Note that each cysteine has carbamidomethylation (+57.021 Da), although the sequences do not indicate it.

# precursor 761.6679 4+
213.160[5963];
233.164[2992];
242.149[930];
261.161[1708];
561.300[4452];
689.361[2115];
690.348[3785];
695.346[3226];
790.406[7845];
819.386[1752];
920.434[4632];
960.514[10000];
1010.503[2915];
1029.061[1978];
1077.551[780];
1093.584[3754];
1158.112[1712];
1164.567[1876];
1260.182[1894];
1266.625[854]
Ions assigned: y19^2+ = 1029.061 | y20^2+ = 1093.584 | b2 = 213.160
Top candidate: IVVAAAGFQEEDLDLQVEKGVLTVTGGKR isolated at M+1
Assignment confidence: toss-up
Not ruled out: none close

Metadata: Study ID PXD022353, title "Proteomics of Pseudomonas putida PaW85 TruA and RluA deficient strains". Species of origin: Pseudomonas putida KT2440. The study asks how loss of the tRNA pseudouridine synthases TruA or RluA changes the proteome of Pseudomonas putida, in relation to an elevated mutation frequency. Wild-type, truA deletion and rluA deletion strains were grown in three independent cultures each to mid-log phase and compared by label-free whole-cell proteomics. Experimental condition: strain: PaW85 (KT2440 isogenic); material: whole cells; genotype: wild type; medium: M9 glucose + casamino acids; time: mid-log phase. Proteins were subjected to digestion with trypsin. Note that the instrument was LTQ Orbitrap XL.